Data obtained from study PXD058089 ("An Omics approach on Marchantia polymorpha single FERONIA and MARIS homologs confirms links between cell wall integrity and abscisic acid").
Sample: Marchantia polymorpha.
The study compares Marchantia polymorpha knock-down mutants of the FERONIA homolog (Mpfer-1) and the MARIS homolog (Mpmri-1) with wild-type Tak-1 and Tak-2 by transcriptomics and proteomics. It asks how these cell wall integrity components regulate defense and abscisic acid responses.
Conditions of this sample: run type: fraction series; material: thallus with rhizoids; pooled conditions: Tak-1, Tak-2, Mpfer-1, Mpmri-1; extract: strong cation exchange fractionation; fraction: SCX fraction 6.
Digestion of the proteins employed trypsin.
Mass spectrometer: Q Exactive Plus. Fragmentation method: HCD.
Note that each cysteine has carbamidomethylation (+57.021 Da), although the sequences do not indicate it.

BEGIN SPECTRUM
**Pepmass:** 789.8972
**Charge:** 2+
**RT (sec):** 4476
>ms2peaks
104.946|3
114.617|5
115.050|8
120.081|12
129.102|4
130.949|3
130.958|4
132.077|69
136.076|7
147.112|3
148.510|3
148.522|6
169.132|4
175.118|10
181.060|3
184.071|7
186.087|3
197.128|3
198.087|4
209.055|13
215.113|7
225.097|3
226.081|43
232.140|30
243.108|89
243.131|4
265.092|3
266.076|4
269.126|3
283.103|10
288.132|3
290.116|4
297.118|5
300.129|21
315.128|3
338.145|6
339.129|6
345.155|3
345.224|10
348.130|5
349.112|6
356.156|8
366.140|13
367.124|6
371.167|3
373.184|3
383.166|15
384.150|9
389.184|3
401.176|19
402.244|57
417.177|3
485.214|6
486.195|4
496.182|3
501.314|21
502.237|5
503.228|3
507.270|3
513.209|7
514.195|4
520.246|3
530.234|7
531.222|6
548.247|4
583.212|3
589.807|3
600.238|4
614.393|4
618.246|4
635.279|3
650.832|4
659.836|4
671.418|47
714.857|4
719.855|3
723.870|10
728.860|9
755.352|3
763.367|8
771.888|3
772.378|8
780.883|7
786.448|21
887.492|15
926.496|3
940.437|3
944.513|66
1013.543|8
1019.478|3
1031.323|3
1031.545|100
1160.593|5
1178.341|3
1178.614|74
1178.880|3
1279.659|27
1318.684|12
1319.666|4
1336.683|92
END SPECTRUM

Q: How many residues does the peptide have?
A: 16 residues in total.

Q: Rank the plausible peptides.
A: NQGTFSGTDGLVGLGR
Conf.: confident
Other contenders: none found

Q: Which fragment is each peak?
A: F immonium 120.081 | y1 175.118 | internal-QG 186.087 | a2 215.113 | b2-H2O 225.097 | b2-NH3 226.081 | y2 232.140 | b2 243.108 | b3-NH3 283.103 | b3 300.129 | y3 345.224 | a4 373.184 | b4-H2O 383.166 | b4-NH3 384.150 | b4 401.176 | y4 402.244 | y5 501.314 | y11-H2O++ 507.270 | b5-H2O 530.234 | b5-NH3 531.222 | b5 548.247 | y12++ 589.807 | y6 614.393 | b6-NH3 618.246 | b6 635.279 | y14-H2O++ 659.836 | y7 671.418 | y15-H2O++ 723.870 | parent-H2O++ 780.883 | y8 786.448 | y9 887.492 | y10-H2O 926.496 | y10 944.513 | y11-H2O 1013.543 | y11 1031.545 | y12-H2O 1160.593 | y12 1178.614 | y13 1279.659 | y14-NH3 1319.666 | y14 1336.683

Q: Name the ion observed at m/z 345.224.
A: What appears at m/z 345.224 is y3, namely the last 3 residues (LGR), charge 1+.